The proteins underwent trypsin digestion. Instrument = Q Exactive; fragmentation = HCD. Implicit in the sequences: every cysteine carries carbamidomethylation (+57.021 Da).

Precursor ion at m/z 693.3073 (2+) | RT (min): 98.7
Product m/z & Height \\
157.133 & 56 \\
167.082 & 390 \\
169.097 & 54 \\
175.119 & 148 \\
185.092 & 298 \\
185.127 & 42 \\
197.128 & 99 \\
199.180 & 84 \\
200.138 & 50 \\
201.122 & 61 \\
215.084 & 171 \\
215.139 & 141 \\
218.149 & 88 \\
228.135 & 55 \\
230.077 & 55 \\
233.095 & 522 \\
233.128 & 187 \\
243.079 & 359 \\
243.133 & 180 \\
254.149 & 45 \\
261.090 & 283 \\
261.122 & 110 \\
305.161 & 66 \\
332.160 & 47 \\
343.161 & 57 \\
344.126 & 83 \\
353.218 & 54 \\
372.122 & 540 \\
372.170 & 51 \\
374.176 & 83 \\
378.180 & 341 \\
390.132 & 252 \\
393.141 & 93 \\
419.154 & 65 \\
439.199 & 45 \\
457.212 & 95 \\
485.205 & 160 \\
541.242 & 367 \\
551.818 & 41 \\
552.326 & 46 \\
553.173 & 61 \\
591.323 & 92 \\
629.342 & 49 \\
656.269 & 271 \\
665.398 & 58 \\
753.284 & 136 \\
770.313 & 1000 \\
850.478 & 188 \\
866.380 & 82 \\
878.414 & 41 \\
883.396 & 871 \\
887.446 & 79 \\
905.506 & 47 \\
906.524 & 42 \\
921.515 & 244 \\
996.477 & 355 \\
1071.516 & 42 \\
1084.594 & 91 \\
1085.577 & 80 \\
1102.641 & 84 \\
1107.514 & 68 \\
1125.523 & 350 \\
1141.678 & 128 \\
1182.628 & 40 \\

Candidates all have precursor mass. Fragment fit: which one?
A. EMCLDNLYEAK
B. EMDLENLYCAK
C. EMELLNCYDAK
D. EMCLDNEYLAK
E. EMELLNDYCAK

Result: E, EMELLNDYCAK.

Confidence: 99%
Fragment annotation: 200.14 = y2-H2O, 201.12 = y2-NH3, 215.14 = internal-EL-CO, 218.15 = y2, 228.14 = internal-LN, 230.08 = internal-ND, 233.10 = a2, 243.08 = b2-H2O, 243.13 = internal-EL, 261.09 = b2, 343.16 = internal-LND, 372.12 = b3-H2O, 374.18 = internal-MEL, 378.18 = y3, 390.13 = b3, 393.14 = internal-NDY, 485.21 = b4-H2O, 541.24 = y4, 553.17 = internal-NDYC, 656.27 = y5, 753.28 = y6-NH3, 770.31 = y6, 883.40 = y7, 996.48 = y8, 1107.51 = y9-H2O, 1125.52 = y9